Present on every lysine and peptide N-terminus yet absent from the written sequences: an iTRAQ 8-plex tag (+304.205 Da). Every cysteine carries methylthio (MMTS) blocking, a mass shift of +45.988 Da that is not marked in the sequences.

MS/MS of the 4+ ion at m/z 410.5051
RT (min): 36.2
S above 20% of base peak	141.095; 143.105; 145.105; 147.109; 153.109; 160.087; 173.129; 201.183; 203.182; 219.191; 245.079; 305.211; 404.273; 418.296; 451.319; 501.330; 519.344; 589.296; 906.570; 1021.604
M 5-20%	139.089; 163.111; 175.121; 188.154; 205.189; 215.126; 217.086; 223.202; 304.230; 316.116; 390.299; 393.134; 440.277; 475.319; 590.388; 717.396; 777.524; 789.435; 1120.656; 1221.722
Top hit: LTVDEAVRK
Match confidence: 0.99
Could also be: none
Chemical formula: C58[13C]14H127N19[15N]2O21
Mass error: -0.8 ppm
Matched intensity: 38%
Cleavages seen: 6 of 8
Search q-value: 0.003
Protein match: Plectin (PLEC, Q15149)
Location: 3879-3887
Neutral mass: 1637.991 Da
Fragment ions: y1 (451.319), y4 (777.524), y5 (906.570), y6 (1021.604), y7 (1120.656), y8 (1221.722), b1 (418.296), b2 (519.344), y2-NH3 (590.388), b2-H2O (501.330), a1 (390.299), int. DEA (316.116), cleaved tag (305.211)

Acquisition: The biological material was derived from Homo sapiens. Recorded for this sample: strain: Calu-3; material: cells. The digesting enzyme was trypsin. Note that the instrument was TripleTOF 5600.